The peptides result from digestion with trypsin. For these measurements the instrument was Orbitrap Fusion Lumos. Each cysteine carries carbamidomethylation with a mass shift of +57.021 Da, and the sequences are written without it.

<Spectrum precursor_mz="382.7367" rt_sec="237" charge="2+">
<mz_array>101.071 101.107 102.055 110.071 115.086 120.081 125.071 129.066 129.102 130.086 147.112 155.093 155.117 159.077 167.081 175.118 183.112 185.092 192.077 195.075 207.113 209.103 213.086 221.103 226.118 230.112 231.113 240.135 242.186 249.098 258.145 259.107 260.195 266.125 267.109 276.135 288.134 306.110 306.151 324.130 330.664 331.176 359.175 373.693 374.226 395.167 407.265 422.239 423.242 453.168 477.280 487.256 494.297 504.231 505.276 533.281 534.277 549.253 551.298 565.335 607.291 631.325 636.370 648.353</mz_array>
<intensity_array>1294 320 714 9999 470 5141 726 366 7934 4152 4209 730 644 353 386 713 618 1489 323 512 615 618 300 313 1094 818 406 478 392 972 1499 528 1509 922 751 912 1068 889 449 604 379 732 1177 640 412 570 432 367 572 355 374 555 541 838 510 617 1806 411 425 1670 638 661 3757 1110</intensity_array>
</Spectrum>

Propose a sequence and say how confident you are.
KAASFLK [99%]

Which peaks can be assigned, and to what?
y1-H2O 129.102
immonium F 120.081
y1 147.112
y1-NH3 130.086
y6 636.370
y5 565.335
y2 260.195
int AAS 230.112
b2-NH3 183.112
y4 494.297
b5 505.276
y3 407.265
precursor-NH3^2+ 374.226
y2-H2O 242.186
a5 477.280
a1 101.107

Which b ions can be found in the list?
b5.